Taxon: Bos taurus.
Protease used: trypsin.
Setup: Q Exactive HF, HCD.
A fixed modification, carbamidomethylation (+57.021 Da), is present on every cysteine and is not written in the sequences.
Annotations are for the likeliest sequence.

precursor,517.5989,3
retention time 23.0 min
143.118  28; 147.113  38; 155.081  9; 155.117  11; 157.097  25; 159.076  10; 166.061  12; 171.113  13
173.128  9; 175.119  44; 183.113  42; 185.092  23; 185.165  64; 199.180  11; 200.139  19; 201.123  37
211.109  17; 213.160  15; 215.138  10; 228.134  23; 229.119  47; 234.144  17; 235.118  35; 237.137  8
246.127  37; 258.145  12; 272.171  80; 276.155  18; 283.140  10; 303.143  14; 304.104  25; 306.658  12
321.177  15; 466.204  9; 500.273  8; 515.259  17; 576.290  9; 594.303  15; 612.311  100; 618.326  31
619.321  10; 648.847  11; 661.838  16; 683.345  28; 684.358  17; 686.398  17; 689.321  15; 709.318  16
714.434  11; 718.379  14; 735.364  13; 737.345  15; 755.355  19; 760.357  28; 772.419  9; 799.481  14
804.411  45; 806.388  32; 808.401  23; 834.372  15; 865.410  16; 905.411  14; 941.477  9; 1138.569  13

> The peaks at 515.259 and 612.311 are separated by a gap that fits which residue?
The observed gap, 97.052, agrees with the residue mass of proline (P), 97.053.

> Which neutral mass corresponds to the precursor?
Neutral mass = 3 × (m/z − 1.00728) = 1549.775 Da.

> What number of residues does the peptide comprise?
16 amino acid residues.

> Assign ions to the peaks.
147.113 y1 | 201.123 a2 | 211.109 b2-H2O | 229.119 b2 | 234.144 y2 | 306.658 y6++ | 466.204 internal PSGHS | 515.259 y5 | 594.303 y6-H2O | 612.311 y6 | 618.326 y13++ | 661.838 y14++ | 683.345 y7 | 737.345 b8-H2O | 755.355 b8 | 1138.569 y12

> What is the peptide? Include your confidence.
LDSPPGTSLAPSGHSK (confident, 99%)

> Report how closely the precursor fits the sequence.
We calculate m/z 517.5985, so the error is +0.8 ppm.